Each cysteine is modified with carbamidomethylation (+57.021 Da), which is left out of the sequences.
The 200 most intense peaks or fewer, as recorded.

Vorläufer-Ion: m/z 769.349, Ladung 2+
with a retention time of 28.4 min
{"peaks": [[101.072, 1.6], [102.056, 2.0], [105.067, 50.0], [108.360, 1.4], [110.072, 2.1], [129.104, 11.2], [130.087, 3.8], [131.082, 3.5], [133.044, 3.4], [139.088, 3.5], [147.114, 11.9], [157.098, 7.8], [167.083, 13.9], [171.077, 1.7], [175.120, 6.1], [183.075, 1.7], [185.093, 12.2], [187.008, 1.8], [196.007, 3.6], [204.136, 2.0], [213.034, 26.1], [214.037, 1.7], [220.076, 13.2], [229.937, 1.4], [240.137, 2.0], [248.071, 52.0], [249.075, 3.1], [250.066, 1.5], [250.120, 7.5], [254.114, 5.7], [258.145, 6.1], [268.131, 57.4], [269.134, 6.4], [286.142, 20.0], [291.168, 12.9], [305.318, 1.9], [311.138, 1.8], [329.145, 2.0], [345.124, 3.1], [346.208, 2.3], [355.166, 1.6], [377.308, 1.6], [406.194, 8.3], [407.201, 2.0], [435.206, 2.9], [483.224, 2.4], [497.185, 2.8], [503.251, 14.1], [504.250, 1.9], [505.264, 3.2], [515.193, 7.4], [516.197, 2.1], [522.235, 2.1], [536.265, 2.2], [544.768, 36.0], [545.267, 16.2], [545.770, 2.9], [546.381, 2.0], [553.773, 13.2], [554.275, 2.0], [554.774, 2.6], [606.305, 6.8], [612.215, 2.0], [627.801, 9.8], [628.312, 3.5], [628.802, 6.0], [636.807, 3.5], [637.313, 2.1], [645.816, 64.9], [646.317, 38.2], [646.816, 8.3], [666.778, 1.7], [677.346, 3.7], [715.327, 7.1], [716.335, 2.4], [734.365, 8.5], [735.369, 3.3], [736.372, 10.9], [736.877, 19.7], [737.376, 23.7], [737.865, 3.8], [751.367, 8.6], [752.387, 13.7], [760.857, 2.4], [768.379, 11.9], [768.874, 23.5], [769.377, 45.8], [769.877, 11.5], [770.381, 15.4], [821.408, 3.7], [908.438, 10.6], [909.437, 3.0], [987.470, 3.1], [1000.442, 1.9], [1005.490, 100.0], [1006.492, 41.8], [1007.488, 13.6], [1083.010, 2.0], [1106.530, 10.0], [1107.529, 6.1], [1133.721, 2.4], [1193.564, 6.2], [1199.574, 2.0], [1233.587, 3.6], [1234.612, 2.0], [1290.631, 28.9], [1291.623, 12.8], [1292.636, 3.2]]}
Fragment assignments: 147.114 y1 +K; 204.136 y2 +G; 291.168 y3 +S; 406.194 y4 +D; 505.264 y5 +V; 606.305 y6 +T; 677.346 y7 +A; 734.365 y8 +G; 821.408 y9 +S; 908.438 y10 +S; 1005.490 y11 +P; 503.251 y11++; 1106.530 y12 +T; 553.773 y12++; 1193.564 y13 +S; 1290.631 y14 +P; 645.816 y14++; 248.071 b2 +SC; 345.124 b3 +P; 129.104 y1-H2O; 130.087 y1-NH3; 987.470 y11-H2O; 544.768 y12-H2O++; 636.807 y14-H2O++; 515.193 b5-H2O; 220.076 a2; 157.098 int. PS-CO; 167.083 int. PS-H2O; 185.093 int. PS; 268.131 int. PST-H2O; 286.142 int. PST; 329.145 int. PSSG; 133.044 imm C(cam); 249.075 b2 13C; 269.134 int. PST-H2O 13C; 407.201 y4 13C; 516.197 b5-H2O 13C; 545.267 y12-H2O++ 13C; 545.770 y12-H2O++ 13C2; 554.275 y12++ 13C; 554.774 y12++ 13C2; 637.313 y14-H2O++ 13C; 646.317 y14++ 13C; 646.816 y14++ 13C2; 735.369 y8 13C; 909.437 y10 13C; 1006.492 y11 13C; 1007.488 y11 13C2; 1107.529 y12 13C; 1291.623 y14 13C; 1292.636 y14 13C2
Proposed peptides:
- SCPSTPSSGATVDSGK | confident
Formula: C60H100N18O27S; Share of listed intensity explained: 65%; Cleavages seen: 14 of 15; Protein's organism: Homo sapiens; Measured neutral mass: 1536.683 Da; Order not fixed by the main ion series: S1-C2

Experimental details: Biological source: Homo sapiens. Experimental condition: method: Q Exactive, LC-MS/MS. Protease used: trypsin. Fragmentation | HCD.